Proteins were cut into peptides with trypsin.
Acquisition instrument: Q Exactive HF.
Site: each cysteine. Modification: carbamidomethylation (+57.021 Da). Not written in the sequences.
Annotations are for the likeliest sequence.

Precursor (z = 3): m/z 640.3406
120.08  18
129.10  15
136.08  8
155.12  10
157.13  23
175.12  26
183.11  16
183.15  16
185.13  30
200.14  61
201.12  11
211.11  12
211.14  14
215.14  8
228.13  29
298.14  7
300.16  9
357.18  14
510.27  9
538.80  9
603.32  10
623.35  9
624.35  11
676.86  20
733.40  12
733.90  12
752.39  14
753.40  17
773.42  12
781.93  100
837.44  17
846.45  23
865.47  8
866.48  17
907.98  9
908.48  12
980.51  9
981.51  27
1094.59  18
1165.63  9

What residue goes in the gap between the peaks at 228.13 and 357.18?
The step is 129.05; glutamate (E) has residue mass 129.04 and matches it.

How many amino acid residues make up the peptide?
Residues: 15.

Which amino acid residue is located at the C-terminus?
It is arginine (R).

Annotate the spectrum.
120.08 imm F; 136.08 imm Y; 175.12 y1; 183.15 internal-PL-CO; 200.14 a2; 211.11 b2-NH3; 211.14 internal-PL; 228.13 b2; 357.18 b3; 538.80 y8++; 603.32 y9++; 676.86 y10++; 733.40 y11++; 733.90 y11++ isotope; 773.42 y12-NH3++; 781.93 y12++; 837.44 y13-H2O++; 846.45 y13++

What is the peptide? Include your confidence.
NLEPLFEQYINNLRR
Probability correct: 99%

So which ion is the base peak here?
Ion y12++ is the peak at m/z 781.93: the last 12 residues (PLFEQYINNLRR), charge 2+.

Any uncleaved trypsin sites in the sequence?
The number of missed sites is 1: after R14.